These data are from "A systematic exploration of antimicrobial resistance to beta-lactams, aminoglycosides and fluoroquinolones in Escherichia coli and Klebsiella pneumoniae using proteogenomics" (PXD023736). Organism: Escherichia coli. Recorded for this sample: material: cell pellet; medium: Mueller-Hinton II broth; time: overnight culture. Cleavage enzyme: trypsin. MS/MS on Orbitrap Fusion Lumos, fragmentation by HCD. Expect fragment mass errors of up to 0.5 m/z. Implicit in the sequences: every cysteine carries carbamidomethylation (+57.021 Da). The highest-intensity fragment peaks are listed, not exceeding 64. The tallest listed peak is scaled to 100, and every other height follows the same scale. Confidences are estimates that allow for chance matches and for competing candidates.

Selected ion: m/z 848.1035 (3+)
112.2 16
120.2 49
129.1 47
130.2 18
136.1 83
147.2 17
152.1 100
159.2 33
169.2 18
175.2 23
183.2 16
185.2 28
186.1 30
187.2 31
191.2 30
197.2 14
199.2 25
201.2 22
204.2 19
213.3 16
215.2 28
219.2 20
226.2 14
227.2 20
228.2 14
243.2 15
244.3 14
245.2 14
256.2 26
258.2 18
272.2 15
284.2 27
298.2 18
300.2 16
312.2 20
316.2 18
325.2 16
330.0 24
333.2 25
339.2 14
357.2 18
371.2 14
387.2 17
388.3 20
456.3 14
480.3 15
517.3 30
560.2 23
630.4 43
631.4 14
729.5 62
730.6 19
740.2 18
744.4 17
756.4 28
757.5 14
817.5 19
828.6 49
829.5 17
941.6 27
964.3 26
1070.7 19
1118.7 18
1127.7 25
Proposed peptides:
#1 AFNPWPMSWLEIEGQPVKVWK 0.90
Calculated mass: 2541.2879 Da | Precursor mass error: +0.3 ppm | Backbone bonds with an ion: 7 of 20 | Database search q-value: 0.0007 | Protein match: Methionyl-tRNA formyltransferase (fmt, P23882) | Protein positions: 230-250 | Measured neutral mass: 2541.289 Da | Order taken from the database: A1-F2, N3-W5, P6-I12, G14-Q15, P16-V17, K18-W20
Peak annotations: 147.2: y(1); 560.2: y(4); 756.4: y(6); 941.6: y(8); 1070.7: y(9); 964.3: y(16)++; 219.2: b(2); 129.1: y(1)-H2O; 191.2: a(2); 316.2: y(2)-NH3 or b(3)-NH3; 333.2: y(2) or b(3); 120.2: Imm-F; 159.2: Imm-W; 757.5: y(6) M+1